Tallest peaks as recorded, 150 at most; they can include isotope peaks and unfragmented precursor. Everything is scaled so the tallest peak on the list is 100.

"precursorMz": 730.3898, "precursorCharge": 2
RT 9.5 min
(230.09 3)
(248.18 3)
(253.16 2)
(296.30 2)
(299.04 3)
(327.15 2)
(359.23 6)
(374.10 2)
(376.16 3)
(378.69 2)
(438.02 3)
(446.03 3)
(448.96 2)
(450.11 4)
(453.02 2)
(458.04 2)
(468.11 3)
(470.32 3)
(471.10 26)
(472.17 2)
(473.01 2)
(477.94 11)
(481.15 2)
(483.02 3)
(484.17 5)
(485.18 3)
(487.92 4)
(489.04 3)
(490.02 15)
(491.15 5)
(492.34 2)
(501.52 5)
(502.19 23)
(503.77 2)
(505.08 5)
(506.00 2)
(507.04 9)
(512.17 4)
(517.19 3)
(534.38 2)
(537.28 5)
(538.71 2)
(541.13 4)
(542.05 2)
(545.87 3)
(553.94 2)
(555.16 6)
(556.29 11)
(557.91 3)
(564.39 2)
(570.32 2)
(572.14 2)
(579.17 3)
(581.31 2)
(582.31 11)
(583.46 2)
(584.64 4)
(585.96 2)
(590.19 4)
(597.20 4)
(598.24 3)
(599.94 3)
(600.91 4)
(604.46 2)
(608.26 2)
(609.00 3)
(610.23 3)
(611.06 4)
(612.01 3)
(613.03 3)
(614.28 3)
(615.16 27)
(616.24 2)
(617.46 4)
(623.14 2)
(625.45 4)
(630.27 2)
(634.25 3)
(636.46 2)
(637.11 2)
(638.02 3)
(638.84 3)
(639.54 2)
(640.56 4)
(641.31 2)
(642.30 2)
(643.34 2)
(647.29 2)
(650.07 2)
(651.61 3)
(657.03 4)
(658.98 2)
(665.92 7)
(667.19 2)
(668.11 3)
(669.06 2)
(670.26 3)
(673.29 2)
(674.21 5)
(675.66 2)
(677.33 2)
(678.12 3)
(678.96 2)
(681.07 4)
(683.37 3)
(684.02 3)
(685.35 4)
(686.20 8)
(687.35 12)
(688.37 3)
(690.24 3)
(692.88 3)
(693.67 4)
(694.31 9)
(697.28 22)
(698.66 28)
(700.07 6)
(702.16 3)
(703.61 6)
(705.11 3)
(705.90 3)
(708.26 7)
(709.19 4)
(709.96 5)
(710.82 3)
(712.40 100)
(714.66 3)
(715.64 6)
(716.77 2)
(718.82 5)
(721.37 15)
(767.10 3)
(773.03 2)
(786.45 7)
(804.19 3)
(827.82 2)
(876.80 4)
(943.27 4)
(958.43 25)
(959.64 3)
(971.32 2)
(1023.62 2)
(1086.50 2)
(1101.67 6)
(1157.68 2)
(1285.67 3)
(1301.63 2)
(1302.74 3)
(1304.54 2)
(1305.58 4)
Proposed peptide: (tmt)-ESAK(ac)VGDQAQR
Certainty: confident
Monoisotopic mass: 1458.7630 Da
Bonds covered: 7 of 10
Protein's organism: Homo sapiens
Explained peaks:
* 374.10 = y(3) +AQR
* 502.19 = y(4) +Q
* 359.23 = b(1) +(tmt)-E
* 517.19 = b(3) +SA
* 687.35 = b(4) +K(ac)
* 786.45 = b(5) +V
* 958.43 = b(7) +GD
* 1086.50 = b(8) +Q
* 1285.67 = b(10) +AQ
* 670.26 = b(4)-NH3
* 721.37 = precursor-H2O²⁺
* 688.37 = b(4) 13C

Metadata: This sample is of Homo sapiens origin. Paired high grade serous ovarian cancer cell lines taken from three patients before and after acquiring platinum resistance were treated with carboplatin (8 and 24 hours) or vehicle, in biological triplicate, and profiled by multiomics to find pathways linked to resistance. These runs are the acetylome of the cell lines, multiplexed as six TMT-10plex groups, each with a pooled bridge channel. Conditions of this sample: material: cells; health: high grade serous ovarian cancer; extract: acetyl-lysine peptide enrichment (acetylome); multiplexed conditions: cell line pairs (platinum-sensitive and resistant), carboplatin 8 h, 24 h or vehicle, plus bridge channel. The proteins underwent trypsin digestion. Acquisition: CID on Orbitrap Fusion. The fragment scans are low resolution (about ±0.5 m/z).